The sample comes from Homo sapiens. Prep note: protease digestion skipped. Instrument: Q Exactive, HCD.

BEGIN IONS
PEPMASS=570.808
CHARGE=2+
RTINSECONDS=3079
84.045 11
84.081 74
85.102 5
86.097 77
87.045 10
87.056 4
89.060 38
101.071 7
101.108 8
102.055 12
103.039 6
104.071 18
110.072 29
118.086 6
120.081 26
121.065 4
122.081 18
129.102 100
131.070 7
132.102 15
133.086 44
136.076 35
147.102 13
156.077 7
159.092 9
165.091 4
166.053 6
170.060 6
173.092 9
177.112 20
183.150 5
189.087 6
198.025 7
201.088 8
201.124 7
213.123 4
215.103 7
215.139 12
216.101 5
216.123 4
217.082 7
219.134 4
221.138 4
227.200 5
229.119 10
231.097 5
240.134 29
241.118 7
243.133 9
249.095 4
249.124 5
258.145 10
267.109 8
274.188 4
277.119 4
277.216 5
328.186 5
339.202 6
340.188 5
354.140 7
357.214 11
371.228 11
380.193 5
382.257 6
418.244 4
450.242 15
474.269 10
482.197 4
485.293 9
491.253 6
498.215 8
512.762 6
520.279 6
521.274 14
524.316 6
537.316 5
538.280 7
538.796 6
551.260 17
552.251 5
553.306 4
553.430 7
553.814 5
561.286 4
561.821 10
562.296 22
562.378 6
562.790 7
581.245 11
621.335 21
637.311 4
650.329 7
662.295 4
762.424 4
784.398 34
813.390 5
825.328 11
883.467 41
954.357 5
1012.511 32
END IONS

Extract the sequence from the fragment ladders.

The 2+ precursor at m/z 570.808 corresponds to a neutral mass of 1139.601 Da.

We read the y series from the C-terminus, starting from water plus a proton (19.018):
y1 118.086: +99.068 = V
y2 274.188: +156.102 = R
y4 474.269: +200.081 = a gap that fits A + E, or C + P (order open)
y5 621.335: +147.066 = F
y6 784.398: +163.063 = Y
y7 883.467: +99.069 = V
y8 1012.511: +129.044 = E
What is left from the last y ion to MH+: 128.10 = K

b series, reading in from the N-terminus, initial value a proton (1.007):
b2 258.145: +257.138 = a gap that fits E + K, or R + T (order open)
b3 357.214: +99.069 = V
b4 520.279: +163.065 = Y

Partial sequence: KEVYF<gap 200.081>RV.

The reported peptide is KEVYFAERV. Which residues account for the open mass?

- AE: calculated 200.080, observed 200.081
The whole peptide comes to 1139.598 Da, against 1139.601 measured.

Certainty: 0.99
Ion assignments: y1 at 118.086; y2 at 274.188; y4 at 474.269; y5 at 621.335; y6 at 784.398; y7 at 883.467; y8 at 1012.511; b2 at 258.145; b3 at 357.214; b4 at 520.279; b2-18 at 240.134; b2-17 at 241.118; b3-18 at 339.202; b3-17 at 340.188; a1 at 101.108; precursor-17^2+ at 562.296; E-18 immonium at 84.045; K-17 immonium at 84.081; E immonium at 102.055; F immonium at 120.081; Y immonium at 136.076